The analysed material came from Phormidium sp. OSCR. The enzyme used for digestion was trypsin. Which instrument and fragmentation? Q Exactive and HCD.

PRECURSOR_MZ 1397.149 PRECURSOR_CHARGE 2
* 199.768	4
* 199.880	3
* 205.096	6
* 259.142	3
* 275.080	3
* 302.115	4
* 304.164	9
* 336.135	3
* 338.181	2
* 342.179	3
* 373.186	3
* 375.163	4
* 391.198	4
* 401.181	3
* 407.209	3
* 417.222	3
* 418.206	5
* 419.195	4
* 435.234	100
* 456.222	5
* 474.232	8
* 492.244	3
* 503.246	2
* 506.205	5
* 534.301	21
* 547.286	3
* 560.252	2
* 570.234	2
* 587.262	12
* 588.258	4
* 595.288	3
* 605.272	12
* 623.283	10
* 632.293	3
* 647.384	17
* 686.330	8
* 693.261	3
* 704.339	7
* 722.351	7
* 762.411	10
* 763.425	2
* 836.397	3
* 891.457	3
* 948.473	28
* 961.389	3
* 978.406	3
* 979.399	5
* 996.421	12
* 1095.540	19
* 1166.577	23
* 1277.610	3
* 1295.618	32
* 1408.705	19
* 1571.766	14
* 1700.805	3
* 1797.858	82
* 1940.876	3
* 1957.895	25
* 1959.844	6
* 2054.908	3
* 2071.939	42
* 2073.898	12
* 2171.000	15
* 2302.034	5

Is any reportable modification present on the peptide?
Yes. Mods: carbamidomethylation on C9.

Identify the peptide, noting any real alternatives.
GFVSTMVNC(cam)PEYIEAFGEDIVPYR
Assignment confidence: 0.99

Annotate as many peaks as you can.
b_2 (205.096) | internal NC(cam) (275.080) | b_3 (304.164) | y_2 (338.181) | b_4-H2O (373.186) | b_4 (391.198) | y_3-H2O (417.222) | y_3-NH3 (418.206) | internal VSTM (419.195) | y_3 (435.234) | b_5-H2O (474.232) | b_5 (492.244) | internal PEYI (503.246) | y_4 (534.301) | a_6 (595.288) | b_6-H2O (605.272) | b_6 (623.283) | internal PEYIE (632.293) | y_5 (647.384) | b_7-H2O (704.339) | b_7 (722.351) | y_6 (762.411) | b_8 (836.397) | y_7 (891.457) | y_8 (948.473) | b_9-H2O (978.406) | b_9-NH3 (979.399) | b_9 (996.421) | y_9 (1095.540) | y_10 (1166.577) | y_11-H2O (1277.610) | y_11 (1295.618) | y_12 (1408.705) | y_13 (1571.766) | y_14 (1700.805) | y_15 (1797.858) | y_16-NH3 (1940.876) | y_16 (1957.895) | y_17-NH3 (2054.908) | y_17 (2071.939) | y_18 (2171.000) | y_19 (2302.034)

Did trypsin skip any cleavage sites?
Missed sites: 0.

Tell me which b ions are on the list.
b2, b3, b4, b5, b6, b7, b8 and b9.